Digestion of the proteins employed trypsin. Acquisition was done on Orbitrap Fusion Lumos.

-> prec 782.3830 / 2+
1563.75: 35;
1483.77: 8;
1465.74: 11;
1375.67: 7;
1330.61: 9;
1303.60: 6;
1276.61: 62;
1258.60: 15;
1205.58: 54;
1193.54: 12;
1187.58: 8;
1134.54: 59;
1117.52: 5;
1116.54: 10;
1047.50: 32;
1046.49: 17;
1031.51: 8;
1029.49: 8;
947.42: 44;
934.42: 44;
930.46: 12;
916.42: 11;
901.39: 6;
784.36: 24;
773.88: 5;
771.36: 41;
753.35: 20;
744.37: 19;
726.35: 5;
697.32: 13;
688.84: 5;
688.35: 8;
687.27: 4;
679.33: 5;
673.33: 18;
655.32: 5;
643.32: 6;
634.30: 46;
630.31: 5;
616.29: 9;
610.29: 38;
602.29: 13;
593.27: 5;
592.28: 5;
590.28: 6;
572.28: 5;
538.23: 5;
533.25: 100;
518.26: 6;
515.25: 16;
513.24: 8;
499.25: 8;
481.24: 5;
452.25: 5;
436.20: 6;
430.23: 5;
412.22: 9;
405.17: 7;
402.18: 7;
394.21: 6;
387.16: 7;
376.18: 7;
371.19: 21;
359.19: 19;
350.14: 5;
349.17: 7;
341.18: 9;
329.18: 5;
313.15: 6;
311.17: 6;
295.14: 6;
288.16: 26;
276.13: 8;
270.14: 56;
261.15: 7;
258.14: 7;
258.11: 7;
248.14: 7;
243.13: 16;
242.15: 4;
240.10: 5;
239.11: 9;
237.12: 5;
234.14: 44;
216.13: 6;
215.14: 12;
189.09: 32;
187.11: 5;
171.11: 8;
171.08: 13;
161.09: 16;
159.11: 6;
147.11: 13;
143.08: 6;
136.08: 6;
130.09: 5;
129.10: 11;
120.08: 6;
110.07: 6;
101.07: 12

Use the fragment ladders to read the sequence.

Precursor record: m/z 782.3830 | charge 2+ | neutral mass 1562.751 Da.

y series, read from the C-terminus, beginning at water plus a proton (19.018):
y1 147.11: +128.09 = K
y2 234.14: +87.03 = S
y3 349.17: +115.03 = D
y4 436.20: +87.03 = S
y5 533.25: +97.05 = P
y6 634.30: +101.05 = T
y7 771.36: +137.06 = H
y8 934.42: +163.06 = Y
y9 1047.50: +113.08 = L/I
y10 1134.54: +87.04 = S
y11 1205.58: +71.04 = A
y12 1276.61: +71.03 = A
Final y -> MH+: 287.15 = possibly M + R (order not shown)

b ions, from the N-terminus, starting at a proton (1.007):
b2 189.09: +188.08 = possibly S + T (order not shown)
b3 288.16: +99.07 = V
b4 359.19: +71.03 = A
b5 430.23: +71.04 = A
b ion 930.46: +500.23 = residues left unassigned
b ion 1031.51: +101.05 = T

The steps fix [188.08 Da]VAASLYHTPSDSK, where a mass stands for residues that they leave open. Mass does not tell L from I, so L stands for either.

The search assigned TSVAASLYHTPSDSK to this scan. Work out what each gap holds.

TS weighs 188.080, for the gap of 188.08.
Whole peptide: calculated 1562.758 Da, measured 1562.751.

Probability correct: 0.99
What each peak is: 110.07 immonium H; 129.10 y(1)-H2O+; 130.09 y(1)-NH3+; 136.08 immonium Y; 143.08 AA internal; 147.11 y(1)+; 159.11 SV-CO internal; 161.09 a(2)+; 171.08 b(2)-H2O+; 171.11 VA internal; 187.11 SV internal; 189.09 b(2)+; 216.13 y(2)-H2O+; 234.14 y(2)+; 239.11 HT internal; 242.15 VAA internal; 258.14 SVA internal; 270.14 b(3)-H2O+; 288.16 b(3)+; 329.18 SVAA internal; 341.18 b(4)-H2O+; 349.17 y(3)+; 359.19 b(4)+; 402.18 YHT internal; 412.22 b(5)-H2O+; 430.23 b(5)+; 436.20 y(4)+; 499.25 b(6)-H2O+; 515.25 y(5)-H2O+; 533.25 y(5)+; 616.29 y(6)-H2O+; 634.30 y(6)+; 688.35 y(13)++; 753.35 y(7)-H2O+; 771.36 y(7)+; 773.88 p-NH3++; 916.42 y(8)-H2O+; 930.46 b(9)+; 934.42 y(8)+; 1029.49 y(9)-H2O+; 1031.51 b(10)+; 1047.50 y(9)+; 1116.54 y(10)-H2O+; 1117.52 y(10)-NH3+; 1134.54 y(10)+; 1205.58 y(11)+; 1258.60 y(12)-H2O+; 1276.61 y(12)+; 1563.75 p+